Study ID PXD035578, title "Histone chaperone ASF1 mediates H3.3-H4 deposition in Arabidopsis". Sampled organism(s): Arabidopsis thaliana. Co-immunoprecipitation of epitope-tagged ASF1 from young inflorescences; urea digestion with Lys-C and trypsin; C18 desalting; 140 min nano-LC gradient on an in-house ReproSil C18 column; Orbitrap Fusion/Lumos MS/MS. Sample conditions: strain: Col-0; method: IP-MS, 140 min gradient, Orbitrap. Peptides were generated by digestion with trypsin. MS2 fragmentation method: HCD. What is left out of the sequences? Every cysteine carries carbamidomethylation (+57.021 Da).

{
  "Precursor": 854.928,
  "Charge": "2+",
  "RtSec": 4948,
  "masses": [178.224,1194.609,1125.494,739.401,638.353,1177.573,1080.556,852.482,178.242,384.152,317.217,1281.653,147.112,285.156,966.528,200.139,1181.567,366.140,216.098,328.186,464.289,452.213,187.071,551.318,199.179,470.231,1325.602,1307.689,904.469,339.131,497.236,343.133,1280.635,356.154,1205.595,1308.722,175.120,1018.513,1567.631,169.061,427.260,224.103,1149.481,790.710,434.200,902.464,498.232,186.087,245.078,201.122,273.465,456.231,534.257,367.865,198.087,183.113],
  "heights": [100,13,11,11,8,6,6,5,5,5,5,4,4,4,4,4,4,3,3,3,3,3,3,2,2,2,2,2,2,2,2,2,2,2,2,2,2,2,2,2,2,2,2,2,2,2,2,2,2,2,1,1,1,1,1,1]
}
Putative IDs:
  EGTNINNNITSSFGLK 99%
Modified residues: none
Monoisotopic mass: 1707.8428 Da
Share of listed intensity explained: 30%
Bonds covered: 12 of 15
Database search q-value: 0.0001
Observed mass: 1707.841 Da
Stretches of unproven order: E1-G2, T3-N4, G14-L15
Assignments: 147.11 = y1; 169.06 = b2-H2O; 187.07 = b2; 317.22 = y3; 343.13 = int. NNN; 384.15 = b4-H2O; 464.29 = y4; 497.24 = b5-H2O; 551.32 = y5; 638.35 = y6; 739.40 = y7; 852.48 = y8; 966.53 = y9; 1080.56 = y10; 1177.57 = y11-NH3; 1194.61 = y11; 1307.69 = y12